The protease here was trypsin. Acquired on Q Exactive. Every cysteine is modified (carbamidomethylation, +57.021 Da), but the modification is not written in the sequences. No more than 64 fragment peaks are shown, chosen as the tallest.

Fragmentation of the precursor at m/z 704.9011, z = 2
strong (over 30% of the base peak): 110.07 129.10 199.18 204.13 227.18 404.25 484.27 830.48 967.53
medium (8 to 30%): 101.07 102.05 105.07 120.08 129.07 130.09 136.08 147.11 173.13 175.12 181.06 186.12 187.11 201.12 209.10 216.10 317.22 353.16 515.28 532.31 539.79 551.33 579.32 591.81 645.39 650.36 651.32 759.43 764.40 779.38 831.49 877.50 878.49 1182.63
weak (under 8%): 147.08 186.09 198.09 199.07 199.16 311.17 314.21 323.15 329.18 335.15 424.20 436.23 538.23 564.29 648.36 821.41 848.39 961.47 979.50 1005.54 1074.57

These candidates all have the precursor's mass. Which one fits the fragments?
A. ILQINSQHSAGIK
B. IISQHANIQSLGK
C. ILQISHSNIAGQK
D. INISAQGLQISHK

Option B. In terms of matched b and y ions, the counts are 6 for A, 20 for B, 5 for C and 2 for D.

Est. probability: 99%
Marked peaks: 101.07 immonium Q, 110.07 immonium H, 129.10 y1-H2O, 130.09 y1-NH3, 147.11 y1, 173.13 internal IS-CO, 186.09 internal AN, 186.12 y2-H2O, 187.11 y2-NH3, 198.09 internal SQ-H2O, 199.18 a2, 201.12 internal IS, 204.13 y2, 209.10 internal HA, 216.10 internal SQ, 227.18 b2, 311.17 internal ISQ-H2O, 314.21 b3, 317.22 y3, 323.15 internal HAN, 329.18 internal ISQ, 335.15 internal SQH-H2O, 353.16 internal SQH, 404.25 y4, 424.20 internal SQHA, 436.23 internal HANI, 484.27 y9²⁺, 515.28 y5-NH3, 532.31 y5, 539.79 y10-NH3²⁺, 579.32 b5, 591.81 y11²⁺, 645.39 y6, 648.36 y12²⁺, 650.36 b6, 759.43 y7, 764.40 b7, 830.48 y8, 877.50 b8, 967.53 y9, 1005.54 b9, 1074.57 b10-H2O, 1182.63 y11